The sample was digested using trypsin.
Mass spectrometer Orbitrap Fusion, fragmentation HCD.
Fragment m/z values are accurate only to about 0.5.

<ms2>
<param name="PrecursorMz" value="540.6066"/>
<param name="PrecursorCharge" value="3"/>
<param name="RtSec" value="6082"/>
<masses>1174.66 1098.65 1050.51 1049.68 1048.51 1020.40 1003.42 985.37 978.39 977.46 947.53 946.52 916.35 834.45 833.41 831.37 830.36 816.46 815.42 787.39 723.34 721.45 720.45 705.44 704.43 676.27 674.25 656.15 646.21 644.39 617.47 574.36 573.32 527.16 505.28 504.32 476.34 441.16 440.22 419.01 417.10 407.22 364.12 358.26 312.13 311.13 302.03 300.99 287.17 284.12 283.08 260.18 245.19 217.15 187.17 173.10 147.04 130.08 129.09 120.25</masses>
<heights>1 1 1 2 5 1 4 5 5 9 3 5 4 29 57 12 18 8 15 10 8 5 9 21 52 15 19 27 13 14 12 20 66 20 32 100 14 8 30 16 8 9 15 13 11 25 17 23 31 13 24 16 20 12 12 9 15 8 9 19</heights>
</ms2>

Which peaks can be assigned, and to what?
147.04,y1
260.18,y2
407.22,y3
504.32,y4
617.47,y5
704.43,y6
833.41,y7
417.10,y7(2+)
946.52,y8
311.13,b2
440.22,b3
527.16,b4
674.25,b5
787.39,b6
916.35,b7
1003.42,b8
129.09,y1-H2O
815.42,y7-H2O
985.37,b8-H2O
283.08,a2
441.16,b3 iso1
505.28,y4 iso1
705.44,y6 iso1
816.46,y7-H2O iso1
834.45,y7 iso1
947.53,y8 iso1

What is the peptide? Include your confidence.
M[Oxidation]YESFIESLPFLK
Match confidence: secure

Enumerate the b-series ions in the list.
b2, b3, b4, b5, b6, b7 and b8.

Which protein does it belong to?
cAMP-dependent protein kinase type II-beta regulatory subunit (Prkar2b, P31324), residues 264 to 276.

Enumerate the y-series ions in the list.
y1, y2, y3, y4, y5, y6, y7 and y8.